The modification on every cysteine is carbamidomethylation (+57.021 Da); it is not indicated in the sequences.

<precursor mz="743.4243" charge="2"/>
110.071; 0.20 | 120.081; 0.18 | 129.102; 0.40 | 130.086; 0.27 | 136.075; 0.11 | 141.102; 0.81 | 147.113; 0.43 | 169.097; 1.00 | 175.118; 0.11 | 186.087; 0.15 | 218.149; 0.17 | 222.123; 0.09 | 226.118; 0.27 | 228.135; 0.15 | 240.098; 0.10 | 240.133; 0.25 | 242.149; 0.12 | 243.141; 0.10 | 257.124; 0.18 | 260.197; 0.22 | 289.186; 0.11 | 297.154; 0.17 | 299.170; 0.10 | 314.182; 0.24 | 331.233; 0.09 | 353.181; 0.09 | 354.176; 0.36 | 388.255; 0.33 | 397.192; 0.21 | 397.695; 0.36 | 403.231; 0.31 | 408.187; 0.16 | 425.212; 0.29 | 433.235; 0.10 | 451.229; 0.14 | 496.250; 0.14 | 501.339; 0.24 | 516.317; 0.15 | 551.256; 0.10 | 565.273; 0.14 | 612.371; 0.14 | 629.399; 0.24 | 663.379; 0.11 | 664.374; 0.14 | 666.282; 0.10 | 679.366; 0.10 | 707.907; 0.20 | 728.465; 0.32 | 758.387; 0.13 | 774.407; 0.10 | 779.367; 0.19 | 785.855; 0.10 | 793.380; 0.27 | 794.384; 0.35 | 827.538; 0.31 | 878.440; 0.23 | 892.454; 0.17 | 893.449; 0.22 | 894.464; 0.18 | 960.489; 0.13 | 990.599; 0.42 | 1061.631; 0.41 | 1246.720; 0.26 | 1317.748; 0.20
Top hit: APAGQAYVVQLGALK (prob. 0.99)
PTMs: none
Formula: C68H112N18O19
Theoretical neutral mass: 1484.8351 Da
Backbone bonds with an ion: 14 of 14
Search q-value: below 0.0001
Neutral mass: 1484.834 Da
Order not fixed by the main ion series: none
Ions assigned:
110.071; 0.20 "none" | 120.081; 0.18 "none" | 129.102; 0.40 "y1-H2O" | 130.086; 0.27 "y1-NH3" | 136.075; 0.11 "imm(Y)" | 141.102; 0.81 "a2" | 147.113; 0.43 "y1" | 169.097; 1.00 "b2" | 175.118; 0.11 "none" | 186.087; 0.15 "internal GQ" | 218.149; 0.17 "none" | 222.123; 0.09 "b3-H2O" | 226.118; 0.27 "internal PAG" | 228.135; 0.15 "internal VQ" | 240.098; 0.10 "none" | 240.133; 0.25 "b3" | 242.149; 0.12 "internal QL" | 243.141; 0.10 "none" | 257.124; 0.18 "internal AGQ" | 260.197; 0.22 "y2" | 289.186; 0.11 "none" | 297.154; 0.17 "b4" | 299.170; 0.10 "internal QLG" | 314.182; 0.24 "none" | 331.233; 0.09 "y3" | 353.181; 0.09 "none" | 354.176; 0.36 "internal PAGQ" | 388.255; 0.33 "y4" | 397.192; 0.21 "none" | 397.695; 0.36 "none" | 403.231; 0.31 "none" | 408.187; 0.16 "b5-NH3" | 425.212; 0.29 "b5" | 433.235; 0.10 "none" | 451.229; 0.14 "none" | 496.250; 0.14 "b6" | 501.339; 0.24 "y5" | 516.317; 0.15 "none" | 551.256; 0.10 "none" | 565.273; 0.14 "none" | 612.371; 0.14 "y6-NH3" | 629.399; 0.24 "y6" | 663.379; 0.11 "none" | 664.374; 0.14 "none" | 666.282; 0.10 "none" | 679.366; 0.10 "none" | 707.907; 0.20 "y14++" | 728.465; 0.32 "y7" | 758.387; 0.13 "b8" | 774.407; 0.10 "none" | 779.367; 0.19 "none" | 785.855; 0.10 "none" | 793.380; 0.27 "none" | 794.384; 0.35 "none" | 827.538; 0.31 "y8" | 878.440; 0.23 "none" | 892.454; 0.17 "none" | 893.449; 0.22 "none" | 894.464; 0.18 "none" | 960.489; 0.13 "none" | 990.599; 0.42 "y9" | 1061.631; 0.41 "y10" | 1246.720; 0.26 "y12" | 1317.748; 0.20 "y13"

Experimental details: Digestion was done with trypsin. Acquisition: HCD on Q Exactive.